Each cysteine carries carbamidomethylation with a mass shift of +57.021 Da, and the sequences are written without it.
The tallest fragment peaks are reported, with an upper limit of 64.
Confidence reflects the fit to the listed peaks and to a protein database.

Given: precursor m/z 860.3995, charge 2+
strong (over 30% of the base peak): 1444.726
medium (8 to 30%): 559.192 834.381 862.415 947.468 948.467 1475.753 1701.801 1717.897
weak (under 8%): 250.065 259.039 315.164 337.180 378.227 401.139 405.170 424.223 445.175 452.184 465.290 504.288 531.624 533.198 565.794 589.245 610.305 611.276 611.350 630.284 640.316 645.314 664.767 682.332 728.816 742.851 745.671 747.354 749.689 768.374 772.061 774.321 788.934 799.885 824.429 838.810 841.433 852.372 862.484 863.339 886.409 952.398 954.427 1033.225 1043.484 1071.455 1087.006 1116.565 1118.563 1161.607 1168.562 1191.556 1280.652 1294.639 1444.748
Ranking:
  DCPWK(+86.04)ISDEEINK (confidence 40%)
Neutral mass: 1718.784 Da
Peaks accounted for: 559.192 b4 | 611.350 int PWK(+86.04)I | 664.767 b10-H2O^2 | 747.354 y6 | 834.381 y7 | 886.409 b6 | 947.468 y8 | 948.467 y8 iso1 | 1071.455 b8-NH3 | 1161.607 y9 | 1444.726 y11

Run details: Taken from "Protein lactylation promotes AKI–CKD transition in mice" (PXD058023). Sampled organism(s): Mus musculus. Conditions of this sample: material: kidney. Proteins were proteolysed with trypsin. MS used: timsTOF Pro. Note that fragments of known charge are reported as if singly charged.